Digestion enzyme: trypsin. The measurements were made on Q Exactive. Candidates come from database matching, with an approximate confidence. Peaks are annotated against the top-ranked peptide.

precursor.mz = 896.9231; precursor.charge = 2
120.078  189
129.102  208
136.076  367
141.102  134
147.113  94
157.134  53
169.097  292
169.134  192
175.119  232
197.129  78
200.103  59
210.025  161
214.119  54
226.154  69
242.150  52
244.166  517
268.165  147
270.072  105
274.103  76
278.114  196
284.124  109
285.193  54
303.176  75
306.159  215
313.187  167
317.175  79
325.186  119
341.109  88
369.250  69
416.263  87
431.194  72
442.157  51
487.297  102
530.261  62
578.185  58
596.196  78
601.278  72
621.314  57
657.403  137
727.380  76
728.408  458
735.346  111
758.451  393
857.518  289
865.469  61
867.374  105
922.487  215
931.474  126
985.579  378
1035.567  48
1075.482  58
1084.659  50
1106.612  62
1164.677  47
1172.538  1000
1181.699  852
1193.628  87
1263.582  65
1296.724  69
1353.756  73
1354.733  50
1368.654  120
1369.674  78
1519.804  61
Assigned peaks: {"1172.538": "y10", "136.076": "Imm-Y", "175.119": "y1", "306.159": "y2", "278.114": "b3", "1368.654": "y12", "735.346": "y6", "1075.482": "y9"}
Sequence: GGYFPVPPQDSVQDMR
Confidence: 0.90
PTMs: none
Formula: C79H117N21O25S
Cleavages seen: 7 of 15
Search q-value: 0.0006
Neutral mass: 1791.832 Da
Order taken from the database: G1-Y3, P5-V6, P8-D10, S11-D14